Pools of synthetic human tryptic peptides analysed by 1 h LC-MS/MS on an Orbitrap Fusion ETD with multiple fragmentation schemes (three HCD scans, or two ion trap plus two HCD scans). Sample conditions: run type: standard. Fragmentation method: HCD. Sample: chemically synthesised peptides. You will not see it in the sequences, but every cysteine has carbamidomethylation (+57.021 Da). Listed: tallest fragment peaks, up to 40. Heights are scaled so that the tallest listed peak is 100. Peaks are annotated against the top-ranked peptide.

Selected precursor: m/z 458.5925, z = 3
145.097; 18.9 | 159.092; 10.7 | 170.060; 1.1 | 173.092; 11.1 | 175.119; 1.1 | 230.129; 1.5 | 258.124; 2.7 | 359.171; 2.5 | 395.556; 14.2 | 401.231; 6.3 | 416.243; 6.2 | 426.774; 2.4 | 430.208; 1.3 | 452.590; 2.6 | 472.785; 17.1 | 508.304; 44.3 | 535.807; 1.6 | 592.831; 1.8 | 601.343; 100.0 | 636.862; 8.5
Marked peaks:
* 175.119 = y1 +R
* 416.243 = y7^2+
* 472.785 = y8^2+ +I
* 508.304 = y9^2+ +A
* 601.343 = y10^2+ +W
* 401.231 = y10^3+
* 636.862 = y11^2+ +A
* 173.092 = b2 +TA
* 359.171 = b3 +W
* 430.208 = b4 +A
* 592.831 = y10-17^2+
* 145.097 = a2
* 452.590 = prec-18^3+
* 230.129 = internal-AW-28
* 258.124 = internal-AW
* 159.092 = imm(W)
Proposed sequence: TAWAISQLATRR
Reliability: confident
Not ruled out: none
PTMs: none
Calculated monoisotopic mass: 1372.7575 Da
Precursor mass error: -1.4 ppm
Bond coverage: 6 of 11
Stretches of unproven order: S6-R11